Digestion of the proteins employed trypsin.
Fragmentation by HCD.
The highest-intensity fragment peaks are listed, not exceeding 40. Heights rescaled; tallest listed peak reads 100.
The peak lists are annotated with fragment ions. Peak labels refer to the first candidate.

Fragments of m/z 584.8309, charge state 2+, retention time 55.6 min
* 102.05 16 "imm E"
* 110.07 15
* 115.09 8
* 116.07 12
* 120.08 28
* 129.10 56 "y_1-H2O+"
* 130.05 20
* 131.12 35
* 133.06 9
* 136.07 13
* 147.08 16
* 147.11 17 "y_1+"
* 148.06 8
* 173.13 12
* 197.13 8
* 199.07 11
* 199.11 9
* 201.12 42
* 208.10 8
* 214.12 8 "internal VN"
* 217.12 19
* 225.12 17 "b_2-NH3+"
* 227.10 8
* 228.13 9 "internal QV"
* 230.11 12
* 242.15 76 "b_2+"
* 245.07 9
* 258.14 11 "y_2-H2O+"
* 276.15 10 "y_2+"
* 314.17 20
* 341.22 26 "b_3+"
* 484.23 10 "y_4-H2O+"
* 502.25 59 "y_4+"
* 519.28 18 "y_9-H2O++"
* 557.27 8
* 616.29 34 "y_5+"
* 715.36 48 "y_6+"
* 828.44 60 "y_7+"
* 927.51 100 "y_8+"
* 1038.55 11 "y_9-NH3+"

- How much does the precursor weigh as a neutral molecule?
  It comes to 1167.647 Da, via (m/z − 1.00728) × 2.

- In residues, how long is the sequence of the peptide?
  The peptide is 10 residues long.

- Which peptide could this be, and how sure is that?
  {"IQVIVNPEEK": "near certain"}